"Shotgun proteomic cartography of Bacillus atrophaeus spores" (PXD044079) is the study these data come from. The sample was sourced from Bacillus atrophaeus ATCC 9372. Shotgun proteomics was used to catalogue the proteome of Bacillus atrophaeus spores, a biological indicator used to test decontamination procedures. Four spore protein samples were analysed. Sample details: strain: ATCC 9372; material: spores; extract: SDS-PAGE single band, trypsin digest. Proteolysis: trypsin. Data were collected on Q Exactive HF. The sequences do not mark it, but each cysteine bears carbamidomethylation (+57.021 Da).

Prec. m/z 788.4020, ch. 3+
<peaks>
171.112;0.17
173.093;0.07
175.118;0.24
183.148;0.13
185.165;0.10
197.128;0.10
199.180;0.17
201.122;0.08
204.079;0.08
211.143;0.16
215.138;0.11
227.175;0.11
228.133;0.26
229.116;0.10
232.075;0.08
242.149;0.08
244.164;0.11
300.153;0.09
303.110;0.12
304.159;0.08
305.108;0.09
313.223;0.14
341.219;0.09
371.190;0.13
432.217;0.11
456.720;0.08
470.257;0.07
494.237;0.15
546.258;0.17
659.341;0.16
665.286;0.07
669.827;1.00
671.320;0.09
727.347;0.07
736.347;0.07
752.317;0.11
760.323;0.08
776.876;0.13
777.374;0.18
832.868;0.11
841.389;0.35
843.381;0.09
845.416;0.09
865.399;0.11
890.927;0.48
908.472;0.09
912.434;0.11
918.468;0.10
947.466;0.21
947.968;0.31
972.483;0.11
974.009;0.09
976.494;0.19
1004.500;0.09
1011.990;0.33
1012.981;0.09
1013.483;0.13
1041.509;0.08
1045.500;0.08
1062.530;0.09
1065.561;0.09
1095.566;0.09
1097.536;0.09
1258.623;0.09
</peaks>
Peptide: VAGIEIVEVDPTLDFRDMTSR - firm
Molecular formula: C102H167N27O35S
Theoretical neutral mass: 2362.1839 Da
Bond coverage: 12 of 20
From protein: Formimidoylglutamase (BATR1942_17730, A0ABM5M2T2)
Protein's organism: Bacillus atrophaeus
Peak assignments:
b2 171.11
y1 175.12
int. TL-H2O 197.13
int. VE-CO 201.12
int. TL 215.14
b3 228.13
int. VE 229.12
int. AGI 242.15
int. GIE 300.15
a4 313.22
b4 341.22
int. AGIE 371.19
y7(2+) 456.72
b5 470.26
y4 494.24
y11(2+) 669.83
y12(2+) 727.35
y13(2+) 776.88
y13(2+) isotope 777.37
y14-NH3(2+) 832.87
y14(2+) 841.39
y15(2+) 890.93
y7 912.43
y16(2+) 947.47
y16(2+) isotope 947.97
y17(2+) 1011.99